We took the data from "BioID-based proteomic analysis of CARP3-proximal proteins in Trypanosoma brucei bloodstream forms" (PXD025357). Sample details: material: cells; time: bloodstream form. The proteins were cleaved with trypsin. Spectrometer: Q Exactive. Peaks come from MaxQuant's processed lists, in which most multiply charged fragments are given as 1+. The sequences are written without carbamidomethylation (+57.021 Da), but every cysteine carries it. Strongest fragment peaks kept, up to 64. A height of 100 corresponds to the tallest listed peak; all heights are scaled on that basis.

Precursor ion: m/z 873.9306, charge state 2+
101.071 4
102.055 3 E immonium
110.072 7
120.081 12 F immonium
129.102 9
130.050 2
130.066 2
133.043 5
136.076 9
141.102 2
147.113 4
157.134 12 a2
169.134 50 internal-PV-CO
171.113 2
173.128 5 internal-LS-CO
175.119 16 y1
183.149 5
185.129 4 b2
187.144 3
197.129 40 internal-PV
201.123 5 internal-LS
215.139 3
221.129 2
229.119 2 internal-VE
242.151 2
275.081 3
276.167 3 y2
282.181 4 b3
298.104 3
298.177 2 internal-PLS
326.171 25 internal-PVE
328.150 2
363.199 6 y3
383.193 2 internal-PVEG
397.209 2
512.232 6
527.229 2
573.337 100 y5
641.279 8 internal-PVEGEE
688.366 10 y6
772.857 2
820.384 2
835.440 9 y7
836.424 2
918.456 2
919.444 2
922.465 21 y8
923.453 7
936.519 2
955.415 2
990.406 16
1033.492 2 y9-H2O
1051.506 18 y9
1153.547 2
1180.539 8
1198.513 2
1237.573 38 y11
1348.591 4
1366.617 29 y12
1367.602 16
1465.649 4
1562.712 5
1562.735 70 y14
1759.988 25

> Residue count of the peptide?
Number of residues: 16.

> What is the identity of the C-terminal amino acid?
R = arginine.

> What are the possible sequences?
AIPVEGEESFDPLSTR (near certain, 99%)